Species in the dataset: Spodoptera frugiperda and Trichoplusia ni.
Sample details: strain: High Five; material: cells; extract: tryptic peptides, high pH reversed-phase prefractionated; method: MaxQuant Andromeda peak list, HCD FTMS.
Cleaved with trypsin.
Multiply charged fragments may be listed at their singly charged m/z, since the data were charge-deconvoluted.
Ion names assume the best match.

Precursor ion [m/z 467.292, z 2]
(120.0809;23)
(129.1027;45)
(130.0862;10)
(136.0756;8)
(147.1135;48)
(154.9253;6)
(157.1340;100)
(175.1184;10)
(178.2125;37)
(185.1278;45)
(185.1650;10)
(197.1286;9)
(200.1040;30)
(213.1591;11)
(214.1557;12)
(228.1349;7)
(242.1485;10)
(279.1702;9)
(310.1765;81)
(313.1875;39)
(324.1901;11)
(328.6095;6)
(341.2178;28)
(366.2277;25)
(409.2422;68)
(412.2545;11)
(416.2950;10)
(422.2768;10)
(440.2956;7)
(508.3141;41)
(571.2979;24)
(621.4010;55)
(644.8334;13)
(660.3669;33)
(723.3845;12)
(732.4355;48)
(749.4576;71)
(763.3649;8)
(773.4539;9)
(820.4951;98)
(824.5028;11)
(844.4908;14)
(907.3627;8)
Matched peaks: y1 at 147.1135 | y2 at 310.1765 | y3 at 409.2422 | y4 at 508.3141 | y5 at 621.4010 | y6 at 749.4576 | y7 at 820.4951 | b2 at 185.1278 | b3 at 313.1875 | y1-H2O at 129.1027 | y1-NH3 at 130.0862 | y6-NH3 at 732.4355 | a2 at 157.1340 | int LV-CO at 185.1650 | int AQ at 200.1040 | int LV at 213.1591 | int QL-CO at 214.1557 | int QL at 242.1485 | int QLV at 341.2178 | int AQLV at 412.2545 | immonium Y at 136.0756
Top candidate: LAQLVVYK
How sure: 99%
Other contenders: none found
Elemental formula: C45H76N10O11
Calculated monoisotopic mass: 932.5695 Da
Matched intensity: 74%
Bonds covered: 7 of 7
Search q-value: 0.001
Order not shown by the fragments: none